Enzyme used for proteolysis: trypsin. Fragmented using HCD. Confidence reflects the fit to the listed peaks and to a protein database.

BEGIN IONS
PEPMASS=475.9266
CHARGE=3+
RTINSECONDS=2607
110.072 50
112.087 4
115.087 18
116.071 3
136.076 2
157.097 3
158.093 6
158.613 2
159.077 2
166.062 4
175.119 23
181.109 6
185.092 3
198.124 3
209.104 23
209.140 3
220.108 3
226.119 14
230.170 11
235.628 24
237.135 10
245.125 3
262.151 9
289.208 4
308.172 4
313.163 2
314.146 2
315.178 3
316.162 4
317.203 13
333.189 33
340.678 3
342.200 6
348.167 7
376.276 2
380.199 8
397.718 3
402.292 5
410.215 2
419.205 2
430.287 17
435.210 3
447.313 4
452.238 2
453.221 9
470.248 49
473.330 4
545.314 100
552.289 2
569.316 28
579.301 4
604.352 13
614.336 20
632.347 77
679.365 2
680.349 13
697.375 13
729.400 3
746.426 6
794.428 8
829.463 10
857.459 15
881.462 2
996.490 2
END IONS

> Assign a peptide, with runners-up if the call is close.
#1 [TMT6plex]-SLDSPQVHASR (confidence 99%)

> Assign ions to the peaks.
545.314 (b3), 632.347 (b4), 110.072 (imm. H), 470.248 (y4), 333.189 (y3), 569.316 (y5), 235.628 (y4^2), 175.119 (y1), 209.104 (internal HA), 614.336 (b4-18), 430.287 (b2), 857.459 (b6), 226.119 (internal PQ), 680.349 (y6-17), 317.203 (b1), 697.375 (y6), 604.352 (a4), 230.170 (cleaved tag), 829.463 (a6), 237.135 (internal VH), 262.151 (y2), 453.221 (y4-17), 794.428 (y7), 181.109 (internal HA-28), 158.093 (y1-17), 402.292 (a2), 316.162 (y3-17), 308.172 (internal VHA), 112.087 (imm. R-17), 289.208 (a1), 397.718 (y7^2), 245.125 (y2-17), 198.124 (internal PQ-28), 157.097 (internal SP-28), 315.178 (y3-18), 340.678 (y6-17^2), 209.140 (internal VH-28), 185.092 (internal SP), 729.400 (b5), 452.238 (y4-18), 552.289 (y5-17), 159.077 (internal AS), 881.462 (y8), 996.490 (y9), 679.365 (y6-18)

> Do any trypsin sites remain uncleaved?
Missed sites: 0.

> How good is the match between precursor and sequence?
The calculated value is m/z 475.9264, and the resulting error is +0.3 ppm.